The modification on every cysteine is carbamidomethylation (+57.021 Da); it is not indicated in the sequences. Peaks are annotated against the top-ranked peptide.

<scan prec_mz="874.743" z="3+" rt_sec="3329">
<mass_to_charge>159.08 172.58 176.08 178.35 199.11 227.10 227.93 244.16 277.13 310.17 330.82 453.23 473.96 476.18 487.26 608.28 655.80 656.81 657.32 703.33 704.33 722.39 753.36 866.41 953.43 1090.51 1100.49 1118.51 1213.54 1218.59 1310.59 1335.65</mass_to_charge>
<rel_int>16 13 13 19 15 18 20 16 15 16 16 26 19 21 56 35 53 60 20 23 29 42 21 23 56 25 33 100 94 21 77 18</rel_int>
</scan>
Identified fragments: y4 (487.26) | y6 +SE (703.33) | y8 +SY (953.43) | y10 +PY (1213.54) | y11 +P (1310.59) | y11 2+ (655.80) | y21 2+ (1218.59) | b10 (1118.51) | b11 2+ +P (608.28) | b12 2+ +P (656.81) | b5-H2O (476.18) | b10-H2O (1100.49) | a2 (159.08) | a10 (1090.51) | internal EP-CO (199.11) | internal EP (227.10) | internal PIREEP (722.39)
Proposed sequence: EGYGSPIREEPPPPYSYSEPQSR
Certainty: 90%
Molecular formula: C116H168N30O40
Monoisotopic mass: 2621.2034 Da
Precursor neutral mass: 2621.207 Da

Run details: The sample was obtained from Arabidopsis thaliana. Digestion protease: trypsin.